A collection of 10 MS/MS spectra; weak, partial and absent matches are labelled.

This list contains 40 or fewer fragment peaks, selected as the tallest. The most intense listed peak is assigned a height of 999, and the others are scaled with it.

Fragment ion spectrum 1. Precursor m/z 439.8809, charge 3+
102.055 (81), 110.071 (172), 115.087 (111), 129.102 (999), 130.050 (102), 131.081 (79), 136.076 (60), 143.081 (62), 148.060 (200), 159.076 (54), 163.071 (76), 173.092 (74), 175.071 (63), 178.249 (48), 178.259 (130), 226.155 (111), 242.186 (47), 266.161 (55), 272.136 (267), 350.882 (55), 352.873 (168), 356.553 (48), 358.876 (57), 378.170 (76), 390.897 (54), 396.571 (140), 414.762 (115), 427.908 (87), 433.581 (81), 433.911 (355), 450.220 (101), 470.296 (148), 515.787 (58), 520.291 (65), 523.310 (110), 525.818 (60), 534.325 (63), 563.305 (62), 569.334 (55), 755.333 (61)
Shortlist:
1. HKTSDADIKSSE, probability 90%
Intensity explained: 19%; Bonds covered: 4 of 11; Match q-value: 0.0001; Taxon: Homo sapiens; Residues whose order the peaks leave open: H1-K2, T3-D7, K9-S11
Peak annotations: immonium E = 102.06, immonium H = 110.07, y1-H2O = 130.05, y1 = 148.06, b2 = 266.16, b7(2+) = 378.17, y4 = 450.22, y5 = 563.31, b7 = 755.33

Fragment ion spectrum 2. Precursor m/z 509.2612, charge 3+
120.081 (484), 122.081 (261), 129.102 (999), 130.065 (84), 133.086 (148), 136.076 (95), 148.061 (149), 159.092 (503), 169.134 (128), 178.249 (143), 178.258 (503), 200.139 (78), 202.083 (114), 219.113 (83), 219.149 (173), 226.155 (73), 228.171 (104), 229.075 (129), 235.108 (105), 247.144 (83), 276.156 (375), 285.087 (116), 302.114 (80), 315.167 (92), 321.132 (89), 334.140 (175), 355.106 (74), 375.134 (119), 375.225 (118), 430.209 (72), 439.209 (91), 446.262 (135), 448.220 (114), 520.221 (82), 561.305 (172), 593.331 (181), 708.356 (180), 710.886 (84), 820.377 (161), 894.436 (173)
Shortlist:
1. FVSNLAWDFAVKE, probability 99%
Intensity explained: 52%; Bonds covered: 10 of 12; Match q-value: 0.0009; Taxon: Homo sapiens; Residues whose order the peaks leave open: F1-V2, S3-N4
Peak annotations: immonium F = 120.08, y1 = 148.06, immonium W = 159.09, SN internal = 202.08, FA internal = 219.11, a2 = 219.15, VK internal = 228.17, b2 = 247.14, y2 = 276.16, WD internal = 302.11, SNL internal = 315.17, DFA internal = 334.14, y3 = 375.23, b4-H2O = 430.21, y7-NH3(2+) = 439.21, y4 = 446.26, b4 = 448.22, AWDF internal = 520.22, b5 = 561.31, y5 = 593.33, y6 = 708.36, y7 = 894.44

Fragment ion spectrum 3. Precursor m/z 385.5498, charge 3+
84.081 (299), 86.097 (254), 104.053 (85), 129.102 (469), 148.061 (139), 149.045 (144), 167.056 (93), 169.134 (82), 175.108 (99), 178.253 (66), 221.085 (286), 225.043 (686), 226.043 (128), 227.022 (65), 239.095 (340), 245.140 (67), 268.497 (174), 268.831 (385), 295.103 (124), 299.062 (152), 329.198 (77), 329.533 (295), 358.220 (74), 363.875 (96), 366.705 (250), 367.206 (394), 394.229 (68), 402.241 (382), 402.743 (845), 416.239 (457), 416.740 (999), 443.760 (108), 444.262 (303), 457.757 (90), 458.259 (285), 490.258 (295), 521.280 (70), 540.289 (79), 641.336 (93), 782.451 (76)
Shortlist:
1. IMQKKQHLE, probability 90%
Intensity explained: 10%; Bonds covered: 3 of 8; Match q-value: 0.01; Taxon: Homo sapiens; Residues whose order the peaks leave open: M2-Q3, K4-L8
Peak annotations: immonium K-NH3 = 84.08, immonium L/I = 86.10, immonium M = 104.05, y1 = 148.06, y8(2+) = 521.28, y6 = 782.45

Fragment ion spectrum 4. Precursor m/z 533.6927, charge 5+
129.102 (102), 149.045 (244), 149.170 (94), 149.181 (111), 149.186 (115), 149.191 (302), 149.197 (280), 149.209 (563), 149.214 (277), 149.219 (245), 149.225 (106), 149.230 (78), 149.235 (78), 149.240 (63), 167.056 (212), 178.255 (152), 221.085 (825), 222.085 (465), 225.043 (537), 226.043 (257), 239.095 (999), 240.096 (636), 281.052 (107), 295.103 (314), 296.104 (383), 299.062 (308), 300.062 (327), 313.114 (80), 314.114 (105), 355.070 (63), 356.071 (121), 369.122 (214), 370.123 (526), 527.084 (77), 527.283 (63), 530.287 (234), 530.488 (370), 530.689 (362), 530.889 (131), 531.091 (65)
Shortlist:
1. KNRAGSSRQSIQKYIKSHYKVGE, probability 60%
Peak annotations: precursor-NH3(5+) = 530.29, precursor-NH3(5+)+i = 530.49, precursor-NH3(5+)+2i = 530.69, precursor-NH3(5+)+3i = 530.89

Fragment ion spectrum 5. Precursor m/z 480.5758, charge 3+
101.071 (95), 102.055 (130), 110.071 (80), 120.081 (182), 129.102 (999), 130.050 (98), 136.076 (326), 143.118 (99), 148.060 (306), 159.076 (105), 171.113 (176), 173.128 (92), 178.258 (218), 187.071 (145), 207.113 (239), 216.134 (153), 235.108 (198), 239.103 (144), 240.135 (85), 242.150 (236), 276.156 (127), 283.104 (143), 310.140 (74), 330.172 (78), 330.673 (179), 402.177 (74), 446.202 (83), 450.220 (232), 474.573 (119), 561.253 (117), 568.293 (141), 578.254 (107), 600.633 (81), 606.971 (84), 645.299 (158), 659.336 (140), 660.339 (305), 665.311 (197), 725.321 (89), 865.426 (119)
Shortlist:
1. QGNFKSLSQSSKE, probability 90%
Intensity explained: 30%; Bonds covered: 5 of 12; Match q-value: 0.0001; Taxon: Homo sapiens; Residues whose order the peaks leave open: Q1-K5, S6-L7, S8-Q9
Peak annotations: a1 = 101.07, immonium E = 102.06, immonium F = 120.08, y1-H2O = 130.05, y1 = 148.06, y2 = 276.16, b3-NH3 = 283.10, y4 = 450.22, precursor-H2O(3+) = 474.57, y5-NH3 = 561.25, b6-NH3 = 645.30, y6 = 665.31, y8 = 865.43

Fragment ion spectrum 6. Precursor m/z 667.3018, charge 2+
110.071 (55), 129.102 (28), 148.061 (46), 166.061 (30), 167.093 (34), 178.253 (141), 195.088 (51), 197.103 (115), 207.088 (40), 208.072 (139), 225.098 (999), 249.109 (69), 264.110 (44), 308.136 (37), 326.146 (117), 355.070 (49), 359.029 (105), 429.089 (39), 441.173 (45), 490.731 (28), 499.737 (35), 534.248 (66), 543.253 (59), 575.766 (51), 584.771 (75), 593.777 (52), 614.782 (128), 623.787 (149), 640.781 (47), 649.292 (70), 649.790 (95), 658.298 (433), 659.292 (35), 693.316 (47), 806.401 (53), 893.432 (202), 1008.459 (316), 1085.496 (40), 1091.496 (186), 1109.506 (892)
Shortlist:
1. SHTDSLRNSSTE, probability 99%
Intensity explained: 82%; Bonds covered: 9 of 11; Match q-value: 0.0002; Taxon: Homo sapiens; Residues whose order the peaks leave open: R7-S9
Peak annotations: immonium H = 110.07, y1 = 148.06, a2 = 197.10, b2-H2O = 207.09, b2 = 225.10, y2 = 249.11, b3-H2O = 308.14, b3 = 326.15, b4 = 441.17, b9-H2O(2+) = 490.73, b9(2+) = 499.74, b10-H2O(2+) = 534.25, b10(2+) = 543.25, b11-H2O(2+) = 584.77, b11(2+) = 593.78, y11-H2O(2+) = 614.78, y11(2+) = 623.79, precursor-H2O(2+) = 658.30, y6 = 693.32, y7 = 806.40, y8 = 893.43, y9 = 1008.46, b10 = 1085.50, y10-H2O = 1091.50, y10 = 1109.51

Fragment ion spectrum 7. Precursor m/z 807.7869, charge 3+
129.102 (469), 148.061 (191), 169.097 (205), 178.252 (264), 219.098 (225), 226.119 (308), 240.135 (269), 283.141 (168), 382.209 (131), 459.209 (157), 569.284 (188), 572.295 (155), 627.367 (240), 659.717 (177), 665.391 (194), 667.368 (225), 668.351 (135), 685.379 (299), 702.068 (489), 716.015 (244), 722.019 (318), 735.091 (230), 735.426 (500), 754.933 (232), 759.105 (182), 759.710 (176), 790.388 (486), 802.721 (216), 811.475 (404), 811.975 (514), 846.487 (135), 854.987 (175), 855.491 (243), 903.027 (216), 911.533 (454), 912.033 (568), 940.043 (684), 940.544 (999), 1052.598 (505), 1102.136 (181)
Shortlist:
1. APRKGKEKKEEQVISLGPQVAE, probability 90%
Intensity explained: 50%; Bonds covered: 9 of 21; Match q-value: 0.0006; Taxon: Homo sapiens; Residues whose order the peaks leave open: A1-P2, R3-V13, P18-Q19
Peak annotations: y1 = 148.06, b2 = 169.10, y2 = 219.10, GPQ internal = 283.14, GPQV internal = 382.21, b13(2+) = 754.93, b14(2+) = 811.48, b14(2+)+i = 811.98, b15(2+) = 854.99, b15(2+)+i = 855.49, b16-NH3(2+) = 903.03, b16(2+) = 911.53, b16(2+)+i = 912.03, b17(2+) = 940.04, b17(2+)+i = 940.54, b19(2+) = 1052.60, b20(2+) = 1102.14

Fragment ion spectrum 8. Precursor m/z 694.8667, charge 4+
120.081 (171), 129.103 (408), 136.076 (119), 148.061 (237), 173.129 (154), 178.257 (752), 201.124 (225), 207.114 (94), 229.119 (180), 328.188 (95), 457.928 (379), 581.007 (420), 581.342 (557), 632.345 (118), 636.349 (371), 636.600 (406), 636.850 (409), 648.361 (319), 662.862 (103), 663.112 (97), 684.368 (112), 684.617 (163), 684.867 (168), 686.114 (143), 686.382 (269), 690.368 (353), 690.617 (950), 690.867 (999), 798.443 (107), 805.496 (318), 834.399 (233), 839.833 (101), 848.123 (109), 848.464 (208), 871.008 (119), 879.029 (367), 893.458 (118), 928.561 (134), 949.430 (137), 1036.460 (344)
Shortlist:
1. SFINNLRRRVDQLKSDQSRLDSE, probability 90%
Intensity explained: 65%; Bonds covered: 7 of 22; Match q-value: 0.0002; Taxon: Homo sapiens; Residues whose order the peaks leave open: S1-F2, I3-D11, Q12-K14, Q17-D21
Peak annotations: immonium F = 120.08, y1 = 148.06, a2 = 207.11, b11(3+) = 457.93, b14(3+) = 581.01, b14(3+)+i = 581.34, y21(4+) = 636.35, y21(4+)+i = 636.60, y21(4+)+2i = 636.85, b16(3+) = 648.36, b11(2+) = 686.38, precursor-H2O(4+) = 690.37, precursor-NH3(4+) = 690.62, precursor-NH3(4+)+i = 690.87, b13-NH3(2+) = 798.44, y7 = 834.40, b21(3+) = 848.12, b21(3+)+i = 848.46, b14(2+) = 871.01, y8 = 949.43, y9 = 1036.46

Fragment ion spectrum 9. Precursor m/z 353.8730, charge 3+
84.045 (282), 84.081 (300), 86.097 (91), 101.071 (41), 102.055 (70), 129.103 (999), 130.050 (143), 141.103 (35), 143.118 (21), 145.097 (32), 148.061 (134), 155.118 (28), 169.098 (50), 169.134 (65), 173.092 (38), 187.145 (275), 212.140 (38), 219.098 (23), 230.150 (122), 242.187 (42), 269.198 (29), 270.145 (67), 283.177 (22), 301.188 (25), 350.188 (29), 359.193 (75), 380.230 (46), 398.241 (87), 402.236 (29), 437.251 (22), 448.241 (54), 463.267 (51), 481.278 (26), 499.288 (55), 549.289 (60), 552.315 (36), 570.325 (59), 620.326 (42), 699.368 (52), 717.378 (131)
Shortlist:
1. TLKPATKTAE, probability 98%
Intensity explained: 55%; Bonds covered: 6 of 9; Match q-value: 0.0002; Taxon: Homo sapiens; Residues whose order the peaks leave open: T1-K3, K7-T8
Peak annotations: immonium E-H2O = 84.05, immonium K-NH3 = 84.08, immonium L/I = 86.10, immonium E = 102.06, y1-H2O = 130.05, y1 = 148.06, a2 = 187.15, y2 = 219.10, PAT internal = 270.15, ATK-H2O internal = 283.18, ATK internal = 301.19, y7-H2O(2+) = 350.19, y7(2+) = 359.19, KPAT internal = 398.24, ATKT internal = 402.24, y4 = 448.24, PATKT internal = 499.29, y5 = 549.29, PATKTA internal = 570.33, y6 = 620.33, y7-H2O = 699.37, y7 = 717.38

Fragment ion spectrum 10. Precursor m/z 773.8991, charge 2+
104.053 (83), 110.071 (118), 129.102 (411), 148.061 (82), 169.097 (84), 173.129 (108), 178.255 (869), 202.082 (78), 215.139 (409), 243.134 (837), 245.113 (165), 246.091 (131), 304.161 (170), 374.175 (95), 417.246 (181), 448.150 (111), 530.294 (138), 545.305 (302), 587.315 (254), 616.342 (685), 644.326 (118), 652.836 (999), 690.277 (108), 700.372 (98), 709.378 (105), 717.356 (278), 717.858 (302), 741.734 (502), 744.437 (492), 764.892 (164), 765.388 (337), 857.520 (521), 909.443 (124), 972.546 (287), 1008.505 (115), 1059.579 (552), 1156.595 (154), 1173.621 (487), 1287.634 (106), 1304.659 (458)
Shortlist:
1. LEMNSDLKAQLRE, probability 99%
Intensity explained: 78%; Bonds covered: 12 of 12; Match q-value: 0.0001; Taxon: Homo sapiens; Residues whose order the peaks leave open: none
Peak annotations: immonium M = 104.05, y1 = 148.06, NS internal = 202.08, a2 = 215.14, b2 = 243.13, MN internal = 246.09, y2 = 304.16, b3 = 374.18, y3 = 417.25, MNSD internal = 448.15, y9(2+) = 530.29, y4 = 545.31, y10(2+) = 587.32, y5 = 616.34, y11-NH3(2+) = 644.33, y11(2+) = 652.84, b6 = 690.28, b12(2+) = 700.37, y12(2+) = 717.36, y12(2+)+i = 717.86, y6 = 744.44, precursor-H2O(2+) = 764.89, precursor-NH3(2+) = 765.39, y7 = 857.52, y8 = 972.55, y9 = 1059.58, y10-NH3 = 1156.60, y10 = 1173.62, y11-NH3 = 1287.63, y11 = 1304.66

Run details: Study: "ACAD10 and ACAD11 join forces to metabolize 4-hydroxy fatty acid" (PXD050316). The sample was taken from Homo sapiens. Sample conditions: material: cell lysate affinity pull-down; extract: anti-HA pull-down. The protease here was Glu-C. Run on Orbitrap Fusion Lumos, fragmented with HCD.